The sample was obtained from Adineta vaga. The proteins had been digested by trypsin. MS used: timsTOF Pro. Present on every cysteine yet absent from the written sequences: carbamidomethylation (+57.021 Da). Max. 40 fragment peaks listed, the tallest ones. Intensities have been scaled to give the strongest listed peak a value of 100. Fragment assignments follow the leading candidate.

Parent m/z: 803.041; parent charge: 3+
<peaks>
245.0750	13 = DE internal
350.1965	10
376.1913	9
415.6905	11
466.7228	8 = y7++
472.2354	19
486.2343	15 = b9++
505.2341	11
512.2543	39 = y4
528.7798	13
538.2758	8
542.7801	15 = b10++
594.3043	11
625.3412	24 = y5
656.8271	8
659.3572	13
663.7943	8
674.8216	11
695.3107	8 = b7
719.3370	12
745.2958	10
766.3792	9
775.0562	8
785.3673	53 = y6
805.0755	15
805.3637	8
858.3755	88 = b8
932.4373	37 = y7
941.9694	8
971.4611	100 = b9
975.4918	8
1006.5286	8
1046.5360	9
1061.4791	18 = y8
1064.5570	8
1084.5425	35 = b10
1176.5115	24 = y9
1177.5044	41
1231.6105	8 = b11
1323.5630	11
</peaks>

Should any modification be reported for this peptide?
No modification to report.

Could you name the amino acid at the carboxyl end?
That is lysine (K).

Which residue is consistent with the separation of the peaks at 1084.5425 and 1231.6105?
The spacing comes out at 147.0680. That corresponds to phenylalanine (F), residue mass 147.0684.

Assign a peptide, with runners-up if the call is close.
IDTNHGGYILFDEFCIYMAK
Estimated probability: 99%

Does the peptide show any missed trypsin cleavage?
Missed cleavages: none.

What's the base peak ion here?
m/z 971.4611 = b9; the first 9 residues (IDTNHGGYI), charge 1+.

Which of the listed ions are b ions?
b7, b8, b9, b10 and b11.